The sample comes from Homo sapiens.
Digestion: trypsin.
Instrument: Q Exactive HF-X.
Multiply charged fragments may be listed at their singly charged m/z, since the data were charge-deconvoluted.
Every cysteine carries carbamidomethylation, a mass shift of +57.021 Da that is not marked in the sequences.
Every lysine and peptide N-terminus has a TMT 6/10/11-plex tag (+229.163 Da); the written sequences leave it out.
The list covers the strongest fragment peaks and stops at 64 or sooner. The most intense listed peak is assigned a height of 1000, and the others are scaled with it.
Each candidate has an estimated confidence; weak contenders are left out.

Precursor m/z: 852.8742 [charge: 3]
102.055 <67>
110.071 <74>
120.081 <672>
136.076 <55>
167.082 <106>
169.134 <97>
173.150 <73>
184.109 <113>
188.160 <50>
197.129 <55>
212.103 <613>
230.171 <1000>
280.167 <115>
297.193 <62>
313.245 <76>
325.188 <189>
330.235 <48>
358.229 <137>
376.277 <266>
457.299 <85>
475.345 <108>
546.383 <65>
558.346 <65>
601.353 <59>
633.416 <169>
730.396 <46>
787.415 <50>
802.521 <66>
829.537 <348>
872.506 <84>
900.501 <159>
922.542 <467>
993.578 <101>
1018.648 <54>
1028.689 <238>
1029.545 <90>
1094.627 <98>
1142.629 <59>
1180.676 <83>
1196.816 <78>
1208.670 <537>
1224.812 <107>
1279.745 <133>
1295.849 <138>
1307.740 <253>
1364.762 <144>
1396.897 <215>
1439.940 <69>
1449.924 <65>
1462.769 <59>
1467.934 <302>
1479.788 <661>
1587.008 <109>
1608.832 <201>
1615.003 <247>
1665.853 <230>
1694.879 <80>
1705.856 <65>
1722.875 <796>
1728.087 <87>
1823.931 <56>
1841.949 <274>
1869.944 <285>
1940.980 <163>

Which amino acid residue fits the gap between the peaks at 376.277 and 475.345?
The two peaks differ by 99.068; this matches valine (V), residue mass 99.068.

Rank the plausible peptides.
QVTIKPVATAFLPVSAVK [confident, 99%]

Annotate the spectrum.
120.081 (immonium F) | 230.171 (tag ion) | 330.235 (a1) | 358.229 (b1) | 376.277 (y1) | 457.299 (b2) | 475.345 (y2) | 546.383 (y3) | 558.346 (b3) | 633.416 (y4) | 829.537 (y6) | 1028.689 (b5) | 1196.816 (a7) | 1224.812 (b7) | 1295.849 (b8) | 1396.897 (b9) | 1439.940 (a10) | 1449.924 (b10-H2O) | 1467.934 (b10) | 1587.008 (a11) | 1615.003 (b11) | 1728.087 (b12)

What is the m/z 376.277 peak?
The ion observed at m/z 376.277 is y1. It represents the last residue (K), charge 1+.

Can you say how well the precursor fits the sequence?
The deviation from the calculated m/z of 852.8747 is -0.6 ppm.

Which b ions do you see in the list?
b1, b2, b3, b5, b7, b8, b9, b10, b11 and b12.